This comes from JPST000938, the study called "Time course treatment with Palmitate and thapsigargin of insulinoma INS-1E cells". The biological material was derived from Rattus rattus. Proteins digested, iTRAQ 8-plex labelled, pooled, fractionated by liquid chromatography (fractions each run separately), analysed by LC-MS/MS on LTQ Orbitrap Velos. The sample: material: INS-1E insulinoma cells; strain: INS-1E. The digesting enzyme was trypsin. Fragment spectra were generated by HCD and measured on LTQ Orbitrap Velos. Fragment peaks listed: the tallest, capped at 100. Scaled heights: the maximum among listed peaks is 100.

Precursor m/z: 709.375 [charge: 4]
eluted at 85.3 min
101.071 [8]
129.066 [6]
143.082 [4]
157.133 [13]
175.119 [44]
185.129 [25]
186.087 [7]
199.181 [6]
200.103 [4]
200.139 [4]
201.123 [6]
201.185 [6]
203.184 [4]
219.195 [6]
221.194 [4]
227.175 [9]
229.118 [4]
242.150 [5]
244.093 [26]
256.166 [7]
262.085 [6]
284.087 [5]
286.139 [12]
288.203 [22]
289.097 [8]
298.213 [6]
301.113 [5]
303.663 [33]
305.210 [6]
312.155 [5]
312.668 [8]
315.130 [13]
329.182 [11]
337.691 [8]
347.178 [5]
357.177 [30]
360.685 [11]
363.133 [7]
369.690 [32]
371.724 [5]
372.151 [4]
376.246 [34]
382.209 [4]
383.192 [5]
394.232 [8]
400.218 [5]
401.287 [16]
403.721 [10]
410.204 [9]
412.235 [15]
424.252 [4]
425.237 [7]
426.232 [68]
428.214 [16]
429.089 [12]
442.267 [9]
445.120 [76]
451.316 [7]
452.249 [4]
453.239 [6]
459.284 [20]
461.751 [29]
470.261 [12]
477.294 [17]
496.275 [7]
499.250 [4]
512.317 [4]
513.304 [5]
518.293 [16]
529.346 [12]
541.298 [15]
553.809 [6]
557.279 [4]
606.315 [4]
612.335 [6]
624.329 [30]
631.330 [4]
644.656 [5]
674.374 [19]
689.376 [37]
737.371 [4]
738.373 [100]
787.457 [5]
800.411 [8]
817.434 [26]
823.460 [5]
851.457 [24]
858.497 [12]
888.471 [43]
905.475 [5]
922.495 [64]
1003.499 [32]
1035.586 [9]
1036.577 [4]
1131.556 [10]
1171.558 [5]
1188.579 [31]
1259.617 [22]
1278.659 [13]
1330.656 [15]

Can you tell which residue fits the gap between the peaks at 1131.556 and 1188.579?
The gap is 57.023, which matches glycine (G), residue mass 57.021.

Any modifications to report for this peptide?
Yes, namely an iTRAQ 8-plex tag on the N-terminus, oxidation on M3 and carbamidomethylation on C20.

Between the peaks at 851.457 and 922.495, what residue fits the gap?
The gap amounts to 71.038; the matching residue is alanine (A) at residue mass 71.037.

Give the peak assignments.
101.071 -> Q immonium, 129.066 -> int(AG), 143.082 -> int(AA), 157.133 -> int(LA-CO), 175.119 -> y1, 185.129 -> int(LA), 186.087 -> int(GQ), 199.181 -> int(IL-CO), 200.103 -> int(AQ), 201.123 -> int(DI-CO), 227.175 -> int(IL), 229.118 -> int(DI), 242.150 -> int(QL), 244.093 -> int(QD), 256.166 -> int(ALA), 262.085 -> int(M[+15.9949]N), 286.139 -> int(GDI), 288.203 -> y2, 289.097 -> int(QC[+57.0215]), 298.213 -> int(LAL), 301.113 -> int(GQD), 305.210 -> cleaved tag, 315.130 -> int(QDA), 357.177 -> int(LAGD), 363.133 -> int(TM[+15.9949]N), 372.151 -> int(AGQD), 376.246 -> b1, 401.287 -> y3, 459.284 -> b2-H2O, 477.294 -> b2, 512.317 -> y4-NH3, 529.346 -> y4, 557.279 -> y9-H2O++, 606.315 -> b3-H2O, 624.329 -> b3, 674.374 -> b4-CH4SO, 689.376 -> y5, 738.373 -> b4, 787.457 -> b5-CH4SO, 800.411 -> y6-NH3, 817.434 -> y6, 823.460 -> a5, 851.457 -> b5, 858.497 -> b6-CH4SO, 888.471 -> y7, 905.475 -> b6-NH3, 922.495 -> b6, 1003.499 -> y8, 1035.586 -> b7, 1036.577 -> b7 iso1, 1131.556 -> y9, 1171.558 -> y10-NH3, 1188.579 -> y10, 1259.617 -> y11, 1278.659 -> b10, 1330.656 -> y12

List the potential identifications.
{"[+304.2054]-ATM[+15.9949]NLALAGDILAAGQDAQC[+57.0215]QLLR": 0.99}

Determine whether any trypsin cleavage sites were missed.
No missed sites.